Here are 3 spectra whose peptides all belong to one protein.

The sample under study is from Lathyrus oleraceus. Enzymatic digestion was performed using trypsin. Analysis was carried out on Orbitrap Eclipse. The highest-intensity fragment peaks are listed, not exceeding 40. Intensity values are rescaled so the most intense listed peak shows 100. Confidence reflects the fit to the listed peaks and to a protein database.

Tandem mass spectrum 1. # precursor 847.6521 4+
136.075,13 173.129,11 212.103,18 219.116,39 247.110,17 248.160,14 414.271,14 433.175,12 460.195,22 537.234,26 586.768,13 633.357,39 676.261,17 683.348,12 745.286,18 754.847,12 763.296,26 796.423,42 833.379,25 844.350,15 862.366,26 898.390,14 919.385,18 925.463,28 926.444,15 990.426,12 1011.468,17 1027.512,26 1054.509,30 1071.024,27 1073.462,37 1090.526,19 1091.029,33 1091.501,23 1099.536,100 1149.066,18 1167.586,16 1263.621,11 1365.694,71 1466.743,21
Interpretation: M[+15.9949]VGEGADSVGATVGSGSSNNKTPTLEEYGTNLTK, 99%
Peak assignments:
248.160  y2
633.357  y6
796.423  y7
925.463  y8
1054.509  y9
1167.586  y10
1365.694  y12
683.348  y12++
1466.743  y13
1027.512  y19++
1071.024  y20++
1099.536  y21++
1149.066  y22++
1263.621  y25++
247.110  b2
433.175  b4
676.261  b7
763.296  b8
862.366  b9
919.385  b10
990.426  b11
1090.526  y21-H2O++
1091.029  y21-NH3++
745.286  b8-H2O
844.350  b9-H2O
1073.462  b12-H2O
219.116  a2
136.075  Y immonium

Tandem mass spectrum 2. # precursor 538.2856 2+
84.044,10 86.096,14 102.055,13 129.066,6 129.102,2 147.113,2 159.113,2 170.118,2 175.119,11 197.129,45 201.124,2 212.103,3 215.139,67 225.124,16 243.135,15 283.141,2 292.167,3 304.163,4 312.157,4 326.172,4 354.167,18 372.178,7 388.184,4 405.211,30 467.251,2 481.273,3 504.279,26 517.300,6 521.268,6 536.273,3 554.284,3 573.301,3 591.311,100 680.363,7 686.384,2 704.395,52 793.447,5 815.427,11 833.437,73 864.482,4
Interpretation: EIELSVTER, 99%
Peak assignments:
175.119  y1
304.163  y2
405.211  y3
504.279  y4
591.311  y5
704.395  y6
833.437  y7
243.135  b2
372.178  b3
388.184  y3-NH3
573.301  y5-H2O
686.384  y6-H2O
815.427  y7-H2O
225.124  b2-H2O
354.167  b3-H2O
467.251  b4-H2O
554.284  b5-H2O
102.055  a1
215.139  a2
201.124  LS internal
84.044  E-H2O immonium
86.096  L/I immonium
Probable co-eluting peptide: NPALYGELAK (2+, m/z 538.29): y1 147.113, b2 212.103, b3 283.141, y5 517.300, y6 680.363, y7 793.447, y8 864.482

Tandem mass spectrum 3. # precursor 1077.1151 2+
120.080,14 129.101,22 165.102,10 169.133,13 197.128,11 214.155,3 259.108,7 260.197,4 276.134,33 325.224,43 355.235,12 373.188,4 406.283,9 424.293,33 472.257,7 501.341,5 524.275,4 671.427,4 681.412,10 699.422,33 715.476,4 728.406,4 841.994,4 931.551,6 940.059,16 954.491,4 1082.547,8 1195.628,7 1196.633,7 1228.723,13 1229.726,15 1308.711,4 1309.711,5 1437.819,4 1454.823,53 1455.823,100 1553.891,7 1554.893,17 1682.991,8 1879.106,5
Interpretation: FQPVKVPEPTVSETIQILK, 99%
Peak assignments:
260.197  y2
501.341  y4
715.476  y6
931.551  y8
1228.723  y11
1454.823  y13
1553.891  y14
276.134  b2
373.188  b3
472.257  b4
699.422  b6
1309.711  b12
129.101  y1-H2O
259.108  b2-NH3
681.412  b6-H2O
671.427  a6
325.224  PVK internal
355.235  IQI internal
424.293  PVKV internal
524.275  PEPTV internal
120.080  F immonium
1229.726  y11 iso1

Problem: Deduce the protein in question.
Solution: Uncharacterized protein (KIW84_071019, A0A9D4VH92, Pisum sativum).

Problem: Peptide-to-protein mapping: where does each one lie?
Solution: MVGEGADSVGATVGSGSSNNKTPTLEEYGTNLTK (236-269), FQPVKVPEPTVSETIQILK (431-449), EIELSVTER (844-852).

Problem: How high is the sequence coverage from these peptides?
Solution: They cover 62 of 927 residues (7%).